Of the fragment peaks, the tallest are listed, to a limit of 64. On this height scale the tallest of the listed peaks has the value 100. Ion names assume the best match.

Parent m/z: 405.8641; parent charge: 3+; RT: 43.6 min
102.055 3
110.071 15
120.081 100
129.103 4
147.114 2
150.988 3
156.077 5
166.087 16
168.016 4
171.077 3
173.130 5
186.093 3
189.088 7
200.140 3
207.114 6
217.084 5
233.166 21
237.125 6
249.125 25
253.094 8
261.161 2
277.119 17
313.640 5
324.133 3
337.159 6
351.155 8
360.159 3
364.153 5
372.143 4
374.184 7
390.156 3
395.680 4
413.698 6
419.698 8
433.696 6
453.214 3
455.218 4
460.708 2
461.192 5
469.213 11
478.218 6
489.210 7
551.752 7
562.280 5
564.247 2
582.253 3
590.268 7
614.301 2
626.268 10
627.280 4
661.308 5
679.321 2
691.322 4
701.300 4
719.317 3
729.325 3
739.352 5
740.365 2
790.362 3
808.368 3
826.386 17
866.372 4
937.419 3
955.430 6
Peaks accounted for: immonium E at 102.055, immonium H at 110.071, immonium F at 120.081, y1 at 166.087, internal ES-CO at 189.088, internal ES at 217.084, a2 at 233.166, y2 at 237.125, internal FE-CO at 249.125, internal HD at 253.094, b2 at 261.161, internal FE at 277.119, y5^2+ at 313.640, internal DHA at 324.133, internal FES at 364.153, y3 at 374.184, internal HDH at 390.156, y7^2+ at 413.698, internal SLHD at 453.214, internal HDHA at 461.192, y8-H2O^2+ at 469.213, y8^2+ at 478.218, y4 at 489.210, y9^2+ at 551.752, y5 at 626.268, y6 at 739.352, y7-H2O at 808.368, y7 at 826.386, y8-H2O at 937.419, y8 at 955.430
Leading candidate: LFESLHDHAF (prob. 0.99)
Modified residues: none; Formula: C57H78N14O16; Error: -1.3 ppm; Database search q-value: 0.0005; Taxon: Saccharomyces cerevisiae; Stretches of unproven order: none

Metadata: Sample from Saccharomyces cerevisiae. Experimental condition: material: mitochondria; method: Orbitrap Exploris 480, DDA positive mode. The proteins underwent trypsin digestion.